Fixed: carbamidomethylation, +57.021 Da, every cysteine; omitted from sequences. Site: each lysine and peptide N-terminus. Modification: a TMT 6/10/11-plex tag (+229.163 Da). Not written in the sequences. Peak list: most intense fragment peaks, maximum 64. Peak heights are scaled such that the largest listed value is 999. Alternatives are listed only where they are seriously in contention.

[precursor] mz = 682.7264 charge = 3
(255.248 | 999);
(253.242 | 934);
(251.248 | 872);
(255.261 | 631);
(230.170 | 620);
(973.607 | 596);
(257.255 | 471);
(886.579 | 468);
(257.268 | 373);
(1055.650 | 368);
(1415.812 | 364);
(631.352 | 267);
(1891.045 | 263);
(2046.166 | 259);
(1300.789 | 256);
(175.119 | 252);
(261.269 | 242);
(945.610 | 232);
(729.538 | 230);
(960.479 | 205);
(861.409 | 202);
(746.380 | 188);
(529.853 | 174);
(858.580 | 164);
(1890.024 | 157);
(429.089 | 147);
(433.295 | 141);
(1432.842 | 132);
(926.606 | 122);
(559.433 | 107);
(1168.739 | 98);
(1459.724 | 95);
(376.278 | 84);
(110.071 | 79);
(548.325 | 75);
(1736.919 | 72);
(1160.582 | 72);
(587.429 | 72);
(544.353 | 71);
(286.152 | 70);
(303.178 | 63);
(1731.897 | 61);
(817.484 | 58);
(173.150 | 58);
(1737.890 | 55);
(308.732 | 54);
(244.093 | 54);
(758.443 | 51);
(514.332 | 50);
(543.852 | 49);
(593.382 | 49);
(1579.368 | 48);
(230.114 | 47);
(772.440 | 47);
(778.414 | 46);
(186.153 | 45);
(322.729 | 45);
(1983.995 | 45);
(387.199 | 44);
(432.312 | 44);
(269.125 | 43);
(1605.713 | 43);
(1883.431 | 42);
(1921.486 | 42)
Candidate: KGLESIVDDQVTQR [high]
Modified residues: only the fixed ones
Formula: C82[13C]8H154N22[15N]2O29
Monoisotopic mass: 2045.1523 Da
Bond coverage: 11 of 13
Organism: Cyprinodon variegatus
Observed mass: 2045.157 Da
Order not shown by the fragments: L3-E4, V11-T12
Peak labels: 175.119 y1, 230.170 intact tag, 286.152 y2-NH3, 303.178 y2, 322.729 b2(2+), 387.199 y3-NH3, 543.852 b6(2+), 559.433 a1, 587.429 b1, 593.382 b7(2+), 631.352 y5, 729.538 a3, 746.380 y6, 772.440 b10(2+), 858.580 a4, 861.409 y7, 886.579 b4, 945.610 a5, 960.479 y8, 973.607 b5, 1160.582 y10, 1168.739 b7-NH3, 1300.789 b8, 1415.812 b9, 1459.724 y13, 2046.166 precursor

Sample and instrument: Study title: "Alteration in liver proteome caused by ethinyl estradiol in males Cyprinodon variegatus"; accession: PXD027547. Sample: Cyprinodon variegatus. Sample details: run type: fraction series; material: liver; sex: male; TMT mix: 5 ethinyl estradiol 100 ng/L pools and 5 solvent control (DMSO) pools; time: 7 days exposure. Protease: trypsin. Spectra were acquired on LTQ Orbitrap Elite.